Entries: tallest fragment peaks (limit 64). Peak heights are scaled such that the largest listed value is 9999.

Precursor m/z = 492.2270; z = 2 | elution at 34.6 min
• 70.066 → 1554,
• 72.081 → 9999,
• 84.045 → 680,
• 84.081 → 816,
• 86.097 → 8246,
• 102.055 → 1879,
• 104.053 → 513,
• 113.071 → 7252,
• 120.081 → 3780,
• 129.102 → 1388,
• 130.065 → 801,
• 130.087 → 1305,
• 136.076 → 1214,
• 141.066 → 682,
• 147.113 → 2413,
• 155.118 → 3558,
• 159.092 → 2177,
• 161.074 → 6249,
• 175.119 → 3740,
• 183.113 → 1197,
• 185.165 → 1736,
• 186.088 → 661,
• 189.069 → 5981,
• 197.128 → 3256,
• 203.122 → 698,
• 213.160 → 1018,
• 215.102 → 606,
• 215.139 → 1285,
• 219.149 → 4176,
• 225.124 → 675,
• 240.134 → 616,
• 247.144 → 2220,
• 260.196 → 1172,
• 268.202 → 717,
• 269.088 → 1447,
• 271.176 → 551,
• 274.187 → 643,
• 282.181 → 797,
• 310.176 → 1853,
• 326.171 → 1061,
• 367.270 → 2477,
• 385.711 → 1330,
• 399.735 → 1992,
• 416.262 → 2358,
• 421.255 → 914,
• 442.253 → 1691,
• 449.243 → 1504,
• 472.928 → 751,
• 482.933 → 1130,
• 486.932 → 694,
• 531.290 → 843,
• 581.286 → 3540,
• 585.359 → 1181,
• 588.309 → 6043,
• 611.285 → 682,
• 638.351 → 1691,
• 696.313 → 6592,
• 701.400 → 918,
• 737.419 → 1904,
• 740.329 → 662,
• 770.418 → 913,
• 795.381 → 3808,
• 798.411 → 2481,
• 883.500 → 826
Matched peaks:
m/z 72.081: Imm-V
m/z 696.313: y5
m/z 161.074: a2
m/z 189.069: b2
m/z 795.381: y6
m/z 120.081: Imm-F
m/z 175.119: y1
m/z 581.286: y4
m/z 421.255: y3
m/z 274.187: y2
m/z 104.053: Imm-M
Candidate: GMVDC[Carbamidomethyl]FVR
Chance of being right: 99%
Also possible: none found
Chemical formula: C41H66N12O12S2; Monoisotopic mass: 982.4365 Da; Matched intensity: 33%; From protein: ADP/ATP translocase (PSYICH_LOCUS1589, A0A9P0G7R3); Residues: 54-61; Protein's organism: Psylliodes chrysocephalus; Stretches of unproven order: G1-M2

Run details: The sample is from Psylliodes chrysocephalus. Sample details: material: whole body, adult females (pool of 4). The peptides result from digestion with trypsin. Instrument = Q Exactive; fragmentation = HCD.